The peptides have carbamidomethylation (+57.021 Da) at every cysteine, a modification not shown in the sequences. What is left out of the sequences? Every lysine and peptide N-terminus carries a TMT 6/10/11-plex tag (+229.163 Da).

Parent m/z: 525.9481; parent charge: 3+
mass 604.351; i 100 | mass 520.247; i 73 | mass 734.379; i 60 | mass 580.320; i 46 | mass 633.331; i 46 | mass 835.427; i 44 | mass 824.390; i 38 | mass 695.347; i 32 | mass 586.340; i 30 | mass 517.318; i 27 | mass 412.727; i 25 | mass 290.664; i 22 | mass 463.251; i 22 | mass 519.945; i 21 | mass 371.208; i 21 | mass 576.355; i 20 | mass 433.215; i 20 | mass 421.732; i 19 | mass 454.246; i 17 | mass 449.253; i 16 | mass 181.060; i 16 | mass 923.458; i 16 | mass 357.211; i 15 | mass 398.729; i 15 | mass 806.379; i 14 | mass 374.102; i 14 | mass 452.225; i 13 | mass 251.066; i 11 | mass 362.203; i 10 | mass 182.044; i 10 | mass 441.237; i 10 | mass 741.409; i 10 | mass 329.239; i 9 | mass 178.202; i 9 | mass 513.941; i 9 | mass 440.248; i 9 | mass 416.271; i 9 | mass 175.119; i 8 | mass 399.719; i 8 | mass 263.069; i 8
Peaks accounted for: y1 175.119; y5 433.215; y6 520.247; y7 633.331; y8 734.379; y9 835.427; b1 329.239; b2 416.271; b3 517.318; b4 604.351; b5 741.409; b5++ 371.208; b6++ 421.732; b4-H2O 586.340; b5-H2O++ 362.203; b6-H2O++ 412.727; b7-H2O++ 463.251; a4 576.355; precursor-H2O+++ 519.945
Possible sequences:
1. VSTSHTTISGGGSR (near certain, 99%)
Elemental formula: C61[13C]4H111N20[15N]O24; Error: +0.6 ppm; Matched intensity: 62%; Bond coverage: 10 of 13; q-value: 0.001; Source protein: Keratin, type II cytoskeletal 1 (KRT1, P04264); Specificity: one end was not made by the enzyme

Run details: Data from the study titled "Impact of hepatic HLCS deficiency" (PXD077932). The sample is from Mus musculus. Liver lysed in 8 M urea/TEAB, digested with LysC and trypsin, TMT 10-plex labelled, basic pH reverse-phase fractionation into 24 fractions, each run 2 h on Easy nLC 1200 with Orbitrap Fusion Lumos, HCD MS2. The digestion used trypsin. The instrument in this experiment was Orbitrap Fusion Lumos; ions were fragmented by HCD.